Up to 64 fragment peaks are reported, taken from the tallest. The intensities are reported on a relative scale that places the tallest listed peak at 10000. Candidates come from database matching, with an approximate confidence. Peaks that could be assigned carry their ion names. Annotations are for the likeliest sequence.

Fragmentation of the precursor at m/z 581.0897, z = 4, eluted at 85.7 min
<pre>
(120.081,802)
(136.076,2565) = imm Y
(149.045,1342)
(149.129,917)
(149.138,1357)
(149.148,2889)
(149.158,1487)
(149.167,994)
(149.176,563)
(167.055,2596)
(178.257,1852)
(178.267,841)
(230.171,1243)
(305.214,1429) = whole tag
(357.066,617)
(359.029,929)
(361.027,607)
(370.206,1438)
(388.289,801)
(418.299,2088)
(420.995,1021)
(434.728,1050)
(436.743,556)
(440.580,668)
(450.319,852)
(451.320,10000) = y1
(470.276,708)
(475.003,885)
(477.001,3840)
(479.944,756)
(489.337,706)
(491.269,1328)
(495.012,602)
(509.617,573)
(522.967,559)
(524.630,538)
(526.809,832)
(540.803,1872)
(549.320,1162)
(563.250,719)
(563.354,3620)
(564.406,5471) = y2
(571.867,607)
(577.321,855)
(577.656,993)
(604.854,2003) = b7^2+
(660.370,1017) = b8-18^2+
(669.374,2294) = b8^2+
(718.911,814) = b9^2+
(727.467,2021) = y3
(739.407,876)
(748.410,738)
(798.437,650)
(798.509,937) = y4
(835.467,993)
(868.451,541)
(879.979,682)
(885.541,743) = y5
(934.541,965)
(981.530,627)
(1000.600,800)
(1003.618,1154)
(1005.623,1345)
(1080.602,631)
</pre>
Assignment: RYDEIVK(tmtpro)EVSAYIK(tmtpro)
Assignment confidence: 0.99
Competing matches: nothing close
Mods: a TMTpro tag on K7 and a TMTpro tag on K14
Elemental formula: C94[13C]14H175N21[15N]4O30
Monoisotopic mass: 2320.3288 Da
Precursor mass error: +0.4 ppm
Explained intensity: 33%
Backbone bonds with an ion: 7 of 13
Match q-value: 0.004
Protein's organism: Mus musculus
Residues the ladder does not order: R1-K7

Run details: Taxonomy: Mus musculus. enzyme=trypsin. The mass spectrometer used was Orbitrap Fusion Lumos, with HCD as the fragmentation method.